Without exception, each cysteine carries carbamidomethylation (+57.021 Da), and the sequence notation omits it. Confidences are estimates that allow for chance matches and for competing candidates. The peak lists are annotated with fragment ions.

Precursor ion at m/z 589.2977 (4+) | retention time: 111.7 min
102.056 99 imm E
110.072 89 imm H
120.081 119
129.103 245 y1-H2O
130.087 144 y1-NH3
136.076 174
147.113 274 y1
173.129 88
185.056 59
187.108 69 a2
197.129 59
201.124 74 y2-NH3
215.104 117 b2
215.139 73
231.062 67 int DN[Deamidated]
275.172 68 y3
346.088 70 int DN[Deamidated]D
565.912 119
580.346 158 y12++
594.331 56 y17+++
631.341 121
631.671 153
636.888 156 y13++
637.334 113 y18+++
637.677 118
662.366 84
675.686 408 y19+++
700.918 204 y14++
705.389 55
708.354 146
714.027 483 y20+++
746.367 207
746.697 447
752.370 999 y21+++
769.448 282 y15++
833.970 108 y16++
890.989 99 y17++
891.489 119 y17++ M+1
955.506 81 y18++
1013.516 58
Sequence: VDN[Deamidated]DENEHQLSLRTVSLGAGAK (60%) or VDNDEN[Deamidated]EHQLSLRTVSLGAGAK (35%)
Protein's organism: Homo sapiens

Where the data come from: The material is from Homo sapiens. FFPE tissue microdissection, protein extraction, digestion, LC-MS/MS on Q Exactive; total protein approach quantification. The sample: material: colorectal tissue, microdissected cells (FFPE); clinical group: cancer. Enzymatic digestion was performed using trypsin. Dissociation method: HCD.